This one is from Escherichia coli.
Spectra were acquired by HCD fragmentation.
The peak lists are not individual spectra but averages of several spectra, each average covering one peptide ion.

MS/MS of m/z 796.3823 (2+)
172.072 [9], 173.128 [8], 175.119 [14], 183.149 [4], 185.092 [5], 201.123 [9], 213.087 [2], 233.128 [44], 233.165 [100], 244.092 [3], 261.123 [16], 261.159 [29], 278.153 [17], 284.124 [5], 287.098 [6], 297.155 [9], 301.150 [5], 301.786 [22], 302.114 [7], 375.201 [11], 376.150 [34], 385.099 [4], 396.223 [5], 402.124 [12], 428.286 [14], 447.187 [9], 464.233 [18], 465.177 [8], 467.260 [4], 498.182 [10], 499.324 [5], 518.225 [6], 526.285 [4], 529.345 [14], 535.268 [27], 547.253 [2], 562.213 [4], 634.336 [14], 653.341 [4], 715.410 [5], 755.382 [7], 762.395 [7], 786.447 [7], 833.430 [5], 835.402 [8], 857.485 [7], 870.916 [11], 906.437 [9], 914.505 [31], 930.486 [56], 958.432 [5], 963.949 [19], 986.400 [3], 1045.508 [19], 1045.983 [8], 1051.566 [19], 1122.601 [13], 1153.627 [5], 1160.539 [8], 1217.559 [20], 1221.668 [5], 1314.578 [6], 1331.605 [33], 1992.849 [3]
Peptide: FINGDDPAQVAWMK - 0.99
Modifications: none; Formula: C72H106N18O21S; Calculated mass: 1590.7501 Da; Explained intensity: 53%; Bonds covered: 11 of 13; Organism: Escherichia coli
Matched peaks: int(NG) at 172.072; int(DP-CO) at 185.092; int(DP) at 213.087; a2 at 233.165; y2-NH3 at 261.123; b2 at 261.159; y2 at 278.153; int(DPA) at 284.124; int(NGD) at 287.098; int(PAQ) at 297.155; b3 at 375.201; int(PAQV) at 396.223; int(NGDD) at 402.124; y3 at 464.233; int(PAQVA) at 467.260; y4 at 535.268; b5 at 547.253; y5 at 634.336; int(PAQVAW) at 653.341; y6 at 762.395; y7 at 833.430; y8 at 930.486; b9 at 958.432; y9 at 1045.508; y10 at 1160.539; y11 at 1217.559; y12 at 1331.605